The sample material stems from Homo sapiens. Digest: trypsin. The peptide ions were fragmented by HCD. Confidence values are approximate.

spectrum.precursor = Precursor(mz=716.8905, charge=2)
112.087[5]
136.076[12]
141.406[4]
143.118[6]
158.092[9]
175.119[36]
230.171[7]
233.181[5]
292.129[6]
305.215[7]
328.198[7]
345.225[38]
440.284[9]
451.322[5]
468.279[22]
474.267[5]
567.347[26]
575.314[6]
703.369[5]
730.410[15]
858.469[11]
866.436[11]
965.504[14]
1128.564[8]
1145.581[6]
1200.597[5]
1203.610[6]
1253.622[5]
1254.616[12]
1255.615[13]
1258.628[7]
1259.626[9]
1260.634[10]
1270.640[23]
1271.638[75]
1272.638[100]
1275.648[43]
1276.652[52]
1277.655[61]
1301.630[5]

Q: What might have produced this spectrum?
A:
* [+304.2071]-YVYQTEGIR, near certain, 99%

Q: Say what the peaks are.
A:
imm. R-NH3: 112.087
imm. Y: 136.076
y1-NH3: 158.092
y1: 175.119
tag ion: 305.215
y3-NH3: 328.198
y3: 345.225
a1: 440.284
b1: 468.279
y4: 474.267
b2: 567.347
y5: 575.314
y6: 703.369
b3: 730.410
b4: 858.469
y7: 866.436
y8: 965.504
b7-NH3: 1128.564
b7: 1145.581